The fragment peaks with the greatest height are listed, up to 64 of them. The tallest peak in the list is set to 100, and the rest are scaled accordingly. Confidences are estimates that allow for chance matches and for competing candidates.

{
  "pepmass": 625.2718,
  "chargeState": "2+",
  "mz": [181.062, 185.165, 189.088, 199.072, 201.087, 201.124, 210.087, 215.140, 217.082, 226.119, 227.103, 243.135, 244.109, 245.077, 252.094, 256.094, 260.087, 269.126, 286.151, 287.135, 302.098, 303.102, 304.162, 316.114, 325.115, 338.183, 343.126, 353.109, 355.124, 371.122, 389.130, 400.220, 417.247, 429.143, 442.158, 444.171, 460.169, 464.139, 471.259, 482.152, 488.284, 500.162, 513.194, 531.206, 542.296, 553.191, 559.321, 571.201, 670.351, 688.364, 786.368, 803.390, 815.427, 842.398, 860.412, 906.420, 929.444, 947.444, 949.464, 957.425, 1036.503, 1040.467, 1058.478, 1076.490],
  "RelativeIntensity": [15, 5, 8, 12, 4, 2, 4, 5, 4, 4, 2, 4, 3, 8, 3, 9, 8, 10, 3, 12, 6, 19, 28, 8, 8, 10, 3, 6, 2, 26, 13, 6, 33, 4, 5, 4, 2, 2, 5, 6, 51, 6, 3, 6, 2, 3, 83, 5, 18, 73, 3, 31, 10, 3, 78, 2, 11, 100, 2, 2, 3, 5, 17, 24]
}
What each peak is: 304.162 (y2) | 417.247 (y3) | 488.284 (y4) | 559.321 (y5) | 688.364 (y6) | 803.390 (y7) | 860.412 (y8) | 947.444 (y9) | 1076.490 (y10) | 303.102 (b2) | 286.151 (y2-H2O) | 287.135 (y2-NH3) | 400.220 (y3-NH3) | 471.259 (y4-NH3) | 542.296 (y5-NH3) | 670.351 (y6-H2O) | 786.368 (y7-NH3) | 842.398 (y8-H2O) | 1058.478 (y10-H2O) | 429.143 (b4-H2O) | 189.088 (int. ES-CO) | 199.072 (int. ES-H2O) | 201.087 (int. EA) | 215.140 (int. IE-CO) | 217.082 (int. ES) | 243.135 (int. IE) | 245.077 (int. DE) | 260.087 (int. SGD) | 302.098 (int. GDE) | 316.114 (int. DEA) | 389.130 (int. ESGD)
Sequence: [Acetyl]-MESGDEAAIER (0.99)
Mods: acetylation on the N-terminus | Calculated mass: 1248.5292 Da | Precursor error: -0.1 ppm | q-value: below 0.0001 | Source protein: Ribonuclease H2 subunit C (RNASEH2C, Q8TDP1) | Residues: 1-11 | Order not shown by the fragments: E10-R11

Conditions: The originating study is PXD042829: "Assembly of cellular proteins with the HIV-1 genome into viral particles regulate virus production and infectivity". Derived from Homo sapiens. Sample conditions: strain: SupT1; material: whole-cell lysate; dataset: whole-cell proteome. enzyme=trypsin. Measurements were performed with Q Exactive as the instrument. Fragment m/z values are singly charged equivalents where a charge could be assigned, and as recorded otherwise.